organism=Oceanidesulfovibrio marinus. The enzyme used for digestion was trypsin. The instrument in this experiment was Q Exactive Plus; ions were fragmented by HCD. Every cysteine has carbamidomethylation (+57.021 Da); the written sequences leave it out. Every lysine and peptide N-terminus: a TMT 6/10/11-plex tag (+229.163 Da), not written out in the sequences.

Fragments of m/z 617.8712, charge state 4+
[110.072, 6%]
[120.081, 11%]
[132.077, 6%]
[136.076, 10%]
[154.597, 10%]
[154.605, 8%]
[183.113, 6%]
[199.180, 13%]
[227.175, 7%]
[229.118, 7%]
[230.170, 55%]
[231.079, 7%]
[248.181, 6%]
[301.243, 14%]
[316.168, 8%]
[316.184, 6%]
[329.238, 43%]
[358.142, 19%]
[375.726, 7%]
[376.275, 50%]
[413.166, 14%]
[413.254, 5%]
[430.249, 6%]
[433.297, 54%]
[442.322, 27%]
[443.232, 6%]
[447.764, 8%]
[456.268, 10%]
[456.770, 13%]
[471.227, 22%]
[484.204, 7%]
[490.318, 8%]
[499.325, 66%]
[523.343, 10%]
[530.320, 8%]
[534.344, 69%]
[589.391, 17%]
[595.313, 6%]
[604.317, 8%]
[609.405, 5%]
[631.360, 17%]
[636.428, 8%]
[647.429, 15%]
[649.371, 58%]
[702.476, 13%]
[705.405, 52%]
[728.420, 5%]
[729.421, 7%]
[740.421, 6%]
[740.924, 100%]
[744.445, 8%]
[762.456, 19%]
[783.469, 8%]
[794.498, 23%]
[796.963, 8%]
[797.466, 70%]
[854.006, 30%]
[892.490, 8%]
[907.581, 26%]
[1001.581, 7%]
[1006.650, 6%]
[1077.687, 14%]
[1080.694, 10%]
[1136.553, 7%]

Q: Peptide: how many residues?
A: A total of 17 residues.

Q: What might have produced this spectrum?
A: EAPLKPAEDAILIDTGK [99%]

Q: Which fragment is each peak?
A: b10 2+ 740.924, b11 2+ 797.466, y3 534.344, b5 2+ 499.325, y4 649.371, cleaved tag 230.170, y2 433.297, b9 2+ 705.405, y1 376.275, b12 2+ 854.006, y5 762.456, y4-H2O 631.360, PAED internal 413.166, IL-CO internal 199.180, y5-H2O 744.445, b5-H2O 2+ 490.318, ID internal 229.118, PAEDA internal 484.204, IL internal 227.175, b2 430.249, y4-H2O 2+ 316.184
Likely also present: VIFIGTK (2+, m/z 618.41): b2 442.322, b3 589.391, y4 647.429, b4 702.476, y5 794.498, y6 907.581